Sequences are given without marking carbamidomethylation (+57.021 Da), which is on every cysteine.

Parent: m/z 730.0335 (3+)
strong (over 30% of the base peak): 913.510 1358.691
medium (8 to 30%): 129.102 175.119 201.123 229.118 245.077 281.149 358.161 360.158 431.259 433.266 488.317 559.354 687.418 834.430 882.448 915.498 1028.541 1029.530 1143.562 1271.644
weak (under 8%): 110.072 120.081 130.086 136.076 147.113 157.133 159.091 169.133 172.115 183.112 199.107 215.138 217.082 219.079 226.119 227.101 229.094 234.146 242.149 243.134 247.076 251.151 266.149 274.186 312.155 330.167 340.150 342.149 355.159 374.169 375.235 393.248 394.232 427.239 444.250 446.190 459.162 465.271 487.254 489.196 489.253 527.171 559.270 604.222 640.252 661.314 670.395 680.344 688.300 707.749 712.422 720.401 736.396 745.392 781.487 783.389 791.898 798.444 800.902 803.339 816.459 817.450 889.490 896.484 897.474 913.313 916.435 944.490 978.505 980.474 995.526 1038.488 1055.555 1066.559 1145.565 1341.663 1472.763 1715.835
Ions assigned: 175.119 [y1], 274.186 [y2], 375.235 [y3], 488.317 [y4], 559.354 [y5], 687.418 [y6], 816.459 [y7], 913.510 [y8], 1028.541 [y9], 1143.562 [y10], 1271.644 [y11], 1358.691 [y12], 736.396 [y13^2], 800.902 [y14^2], 1715.835 [y15], 980.474 [y17^2], 229.118 [b2], 360.158 [b3], 670.395 [y6-NH3], 798.444 [y7-H2O], 896.484 [y8-NH3], 1341.663 [y12-NH3], 791.898 [y14-H2O^2], 342.149 [b3-H2O], 201.123 [a2], 199.107 [internal PE-CO], 215.138 [internal LT], 217.082 [internal DE-CO], 219.079 [internal DM-CO], 227.101 [internal PE], 243.134 [internal EI], 245.077 [internal DE], 247.076 [internal DM], 312.155 [internal EIS-H2O], 330.167 [internal EIS], 340.150 [internal IDE-H2O], 355.159 [internal PEQ], 358.161 [internal IDE], 446.190 [internal SKDD]
Match: LDMIDEISKDDPEQALTVR
Probability correct: 99%
Next best: -
Theoretical neutral mass: 2187.0729 Da
Precursor mass error: +2.6 ppm
Measured neutral mass: 2187.079 Da

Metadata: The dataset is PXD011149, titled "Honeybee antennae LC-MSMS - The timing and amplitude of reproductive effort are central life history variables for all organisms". Sample: Apis mellifera. The digesting enzyme was trypsin. The spectra were recorded on Q Exactive.